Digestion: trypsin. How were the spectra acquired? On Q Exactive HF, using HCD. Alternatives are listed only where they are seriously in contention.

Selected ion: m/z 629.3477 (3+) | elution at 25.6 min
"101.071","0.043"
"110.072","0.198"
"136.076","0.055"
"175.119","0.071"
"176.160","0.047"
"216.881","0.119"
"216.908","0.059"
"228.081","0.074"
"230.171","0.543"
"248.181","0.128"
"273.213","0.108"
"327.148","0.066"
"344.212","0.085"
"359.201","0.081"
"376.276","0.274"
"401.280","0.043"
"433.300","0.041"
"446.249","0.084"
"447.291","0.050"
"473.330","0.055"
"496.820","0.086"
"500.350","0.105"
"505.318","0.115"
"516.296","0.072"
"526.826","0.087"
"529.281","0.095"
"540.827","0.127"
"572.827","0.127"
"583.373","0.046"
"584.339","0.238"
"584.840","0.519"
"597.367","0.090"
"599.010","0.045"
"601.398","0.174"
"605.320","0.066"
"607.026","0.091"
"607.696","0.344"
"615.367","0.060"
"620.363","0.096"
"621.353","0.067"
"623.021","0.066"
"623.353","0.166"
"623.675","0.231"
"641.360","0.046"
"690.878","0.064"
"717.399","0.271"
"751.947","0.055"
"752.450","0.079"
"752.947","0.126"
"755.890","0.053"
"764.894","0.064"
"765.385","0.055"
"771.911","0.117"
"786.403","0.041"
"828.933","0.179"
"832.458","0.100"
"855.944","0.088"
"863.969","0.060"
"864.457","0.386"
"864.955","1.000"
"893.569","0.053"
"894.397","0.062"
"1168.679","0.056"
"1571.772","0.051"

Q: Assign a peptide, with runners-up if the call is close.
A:
1. (tmt)-NGGFC(cam)EVC(cam)K(tmt)K(tmt) [0.99]

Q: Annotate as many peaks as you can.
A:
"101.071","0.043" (?)
"110.072","0.198" (?)
"136.076","0.055" (?)
"175.119","0.071" (?)
"176.160","0.047" (?)
"216.881","0.119" (?)
"216.908","0.059" (?)
"228.081","0.074" (?)
"230.171","0.543" (intact tag)
"248.181","0.128" (?)
"273.213","0.108" (?)
"327.148","0.066" (?)
"344.212","0.085" (b1)
"359.201","0.081" (?)
"376.276","0.274" (y1)
"401.280","0.043" (?)
"433.300","0.041" (?)
"446.249","0.084" (?)
"447.291","0.050" (y3^2)
"473.330","0.055" (?)
"496.820","0.086" (y4^2)
"500.350","0.105" (?)
"505.318","0.115" (?)
"516.296","0.072" (?)
"526.826","0.087" (?)
"529.281","0.095" (?)
"540.827","0.127" (?)
"572.827","0.127" (?)
"583.373","0.046" (?)
"584.339","0.238" (?)
"584.840","0.519" (?)
"597.367","0.090" (?)
"599.010","0.045" (?)
"601.398","0.174" (?)
"605.320","0.066" (b4)
"607.026","0.091" (?)
"607.696","0.344" (?)
"615.367","0.060" (?)
"620.363","0.096" (?)
"621.353","0.067" (?)
"623.021","0.066" (?)
"623.353","0.166" (p-18^3)
"623.675","0.231" (p-17^3)
"641.360","0.046" (y6^2)
"690.878","0.064" (?)
"717.399","0.271" (?)
"751.947","0.055" (?)
"752.450","0.079" (?)
"752.947","0.126" (?)
"755.890","0.053" (b9^2)
"764.894","0.064" (?)
"765.385","0.055" (?)
"771.911","0.117" (y9^2)
"786.403","0.041" (?)
"828.933","0.179" (?)
"832.458","0.100" (?)
"855.944","0.088" (?)
"863.969","0.060" (?)
"864.457","0.386" (?)
"864.955","1.000" (?)
"893.569","0.053" (y3)
"894.397","0.062" (b6)
"1168.679","0.056" (?)
"1571.772","0.051" (?)

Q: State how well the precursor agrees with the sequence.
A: The expected m/z is 629.3459, making the error +2.9 ppm.